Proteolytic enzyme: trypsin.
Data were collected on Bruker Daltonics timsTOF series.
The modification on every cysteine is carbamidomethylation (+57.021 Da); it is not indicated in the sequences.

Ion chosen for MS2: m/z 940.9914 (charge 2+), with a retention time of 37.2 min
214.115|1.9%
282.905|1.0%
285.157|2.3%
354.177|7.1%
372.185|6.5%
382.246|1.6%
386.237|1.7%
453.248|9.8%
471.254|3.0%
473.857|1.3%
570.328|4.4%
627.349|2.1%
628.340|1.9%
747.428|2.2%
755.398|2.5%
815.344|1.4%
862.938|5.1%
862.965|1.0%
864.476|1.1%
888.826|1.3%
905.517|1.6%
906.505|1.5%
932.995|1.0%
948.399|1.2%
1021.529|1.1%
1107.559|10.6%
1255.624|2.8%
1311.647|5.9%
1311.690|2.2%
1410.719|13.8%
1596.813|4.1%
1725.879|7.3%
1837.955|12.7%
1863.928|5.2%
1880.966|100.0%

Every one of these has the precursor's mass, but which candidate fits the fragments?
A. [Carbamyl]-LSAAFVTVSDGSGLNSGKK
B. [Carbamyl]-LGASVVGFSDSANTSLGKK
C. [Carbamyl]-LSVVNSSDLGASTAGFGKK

Candidate B.

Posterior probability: 85%
Peak labels:
prec	1880.966
y14	1410.719
y11	1107.559
y9^2+	453.248
b4-H2O	354.177
b4	372.185
y13	1311.647
y18^2+	862.938
b6	570.328
y16	1596.813
b5	471.254
y15^2+	755.398
b3	285.157
y7	747.428
b7	627.349
b2	214.115
int SLGK	386.237
y9	905.517